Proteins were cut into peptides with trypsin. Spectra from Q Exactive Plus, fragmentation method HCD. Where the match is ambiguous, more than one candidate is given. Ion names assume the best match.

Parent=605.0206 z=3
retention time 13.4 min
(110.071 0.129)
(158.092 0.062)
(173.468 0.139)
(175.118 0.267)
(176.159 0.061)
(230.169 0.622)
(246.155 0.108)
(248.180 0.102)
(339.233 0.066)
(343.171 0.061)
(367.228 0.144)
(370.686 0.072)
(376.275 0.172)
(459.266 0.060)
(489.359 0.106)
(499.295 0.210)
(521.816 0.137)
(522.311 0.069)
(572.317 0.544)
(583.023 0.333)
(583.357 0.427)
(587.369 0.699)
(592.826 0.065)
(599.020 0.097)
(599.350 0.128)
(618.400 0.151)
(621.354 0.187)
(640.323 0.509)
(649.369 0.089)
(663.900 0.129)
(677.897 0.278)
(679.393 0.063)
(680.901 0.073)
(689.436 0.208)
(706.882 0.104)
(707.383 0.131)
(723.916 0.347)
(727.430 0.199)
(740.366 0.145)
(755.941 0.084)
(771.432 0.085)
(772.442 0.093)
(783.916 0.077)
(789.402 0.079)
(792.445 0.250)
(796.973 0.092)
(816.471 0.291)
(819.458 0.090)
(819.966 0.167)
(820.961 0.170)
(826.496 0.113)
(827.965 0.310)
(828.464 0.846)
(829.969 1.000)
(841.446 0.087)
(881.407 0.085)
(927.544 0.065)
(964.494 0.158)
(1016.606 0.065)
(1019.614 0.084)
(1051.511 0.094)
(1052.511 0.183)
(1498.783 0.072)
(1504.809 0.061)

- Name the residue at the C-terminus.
  Arginine, R.

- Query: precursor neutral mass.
  (m/z − 1.00728) × 3 = 1812.040 Da.

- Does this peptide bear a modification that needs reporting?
  Yes (a TMT 6/10/11-plex tag on the N-terminus and a TMT 6/10/11-plex tag on K5).

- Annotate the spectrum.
  - 175.118: y1
- 459.266: y4
- 816.471: y7
- 587.369: y8++
- 723.916: y11++
- 367.228: b1
- 640.323: b4
- 499.295: b5++
- 621.354: b7++
- 677.897: b8++
- 727.430: b9++
- 755.941: b10++
- 819.966: b11++
- 158.092: y1-NH3
- 343.171: y3-NH3
- 339.233: a1
- 599.020: precursor-H2O+++
- 599.350: precursor-NH3+++
- 110.071: H immonium
- 230.169: intact tag

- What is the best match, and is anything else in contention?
  (tmt)-HSADK(tmt)PFLVGQR (very strong)

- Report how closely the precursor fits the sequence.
  Against the calculated m/z of 605.0210, the error is -0.7 ppm.

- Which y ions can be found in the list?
  y1, y4, y7, y8 and y11.